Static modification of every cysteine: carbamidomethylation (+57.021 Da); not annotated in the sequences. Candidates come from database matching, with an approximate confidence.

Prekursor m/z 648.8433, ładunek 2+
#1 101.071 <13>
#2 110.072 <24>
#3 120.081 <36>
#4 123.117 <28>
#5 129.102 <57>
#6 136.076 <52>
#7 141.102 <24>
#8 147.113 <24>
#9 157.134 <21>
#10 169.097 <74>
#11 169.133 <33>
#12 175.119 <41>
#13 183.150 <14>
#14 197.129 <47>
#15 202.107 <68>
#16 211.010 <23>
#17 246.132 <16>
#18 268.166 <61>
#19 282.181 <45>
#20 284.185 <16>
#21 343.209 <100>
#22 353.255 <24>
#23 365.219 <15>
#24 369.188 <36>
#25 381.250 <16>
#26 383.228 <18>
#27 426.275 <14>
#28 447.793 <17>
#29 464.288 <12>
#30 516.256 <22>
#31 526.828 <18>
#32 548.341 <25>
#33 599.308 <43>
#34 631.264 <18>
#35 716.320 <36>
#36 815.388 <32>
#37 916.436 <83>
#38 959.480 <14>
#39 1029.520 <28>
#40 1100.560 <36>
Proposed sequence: VPAITVEEDPAR
ID confidence: 99%
Modified residues: none
Calculated monoisotopic mass: 1295.6721 Da
Precursor mass error: -0.1 ppm
Intensity explained: 57%
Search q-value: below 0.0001
Taxon: Ectocarpus siliculosus
Precursor neutral mass: 1295.672 Da
Explained peaks:
internal PA-CO: 141.102
internal PA: 169.097
a2: 169.133
y1: 175.119
b2: 197.129
b3: 268.166
internal PAI: 282.181
y3: 343.209
a4: 353.255
b4: 381.250
internal PAIT: 383.228
b5-H2O: 464.288
y11 2+: 599.308
y6: 716.320
y7: 815.388
y8: 916.436
y9: 1029.520
y10: 1100.560

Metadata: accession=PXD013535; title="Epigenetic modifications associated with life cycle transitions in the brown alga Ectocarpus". This sample is of Ectocarpus siliculosus origin. Sample details: strain: Ec32; material: histones from isolated nuclei; extract: acid-extracted histones, SDS-PAGE gel band, protease digest. The digesting enzyme was trypsin. The instrument was Q Exactive HF-X, and the fragmentation method was HCD.